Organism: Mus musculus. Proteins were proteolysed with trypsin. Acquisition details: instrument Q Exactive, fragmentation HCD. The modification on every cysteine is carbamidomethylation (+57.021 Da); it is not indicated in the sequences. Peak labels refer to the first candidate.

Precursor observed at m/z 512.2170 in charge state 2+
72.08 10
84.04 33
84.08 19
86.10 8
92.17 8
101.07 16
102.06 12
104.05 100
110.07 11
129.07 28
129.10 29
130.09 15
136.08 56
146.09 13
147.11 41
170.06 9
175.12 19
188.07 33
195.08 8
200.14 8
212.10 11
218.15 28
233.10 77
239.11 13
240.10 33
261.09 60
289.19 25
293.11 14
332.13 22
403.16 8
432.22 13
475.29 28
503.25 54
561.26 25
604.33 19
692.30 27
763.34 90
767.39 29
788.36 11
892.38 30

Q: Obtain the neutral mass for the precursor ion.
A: Using (m/z − 1.00728) × 2, the mass is 1022.419 Da.

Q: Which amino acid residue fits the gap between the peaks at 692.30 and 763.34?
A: Difference 71.04, in line with alanine (A) (residue mass 71.04).

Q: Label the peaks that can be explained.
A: 104.05: imm M; 763.34: y6; 233.10: a2; 261.09: b2; 84.04: imm E-H2O; 892.38: y7; 692.30: y5; 561.26: y4; 332.13: b3; 175.12: y1; 101.07: imm Q; 432.22: y3; 102.06: imm E

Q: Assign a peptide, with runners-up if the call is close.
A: MEAMEQER, probability 99%
Further peaks fit a co-eluting peptide: QQYESVAAK [z=2] - 147.11: y1; 218.15: y2; 289.19: y3; 475.29: y5; 604.33: y6; 767.39: y7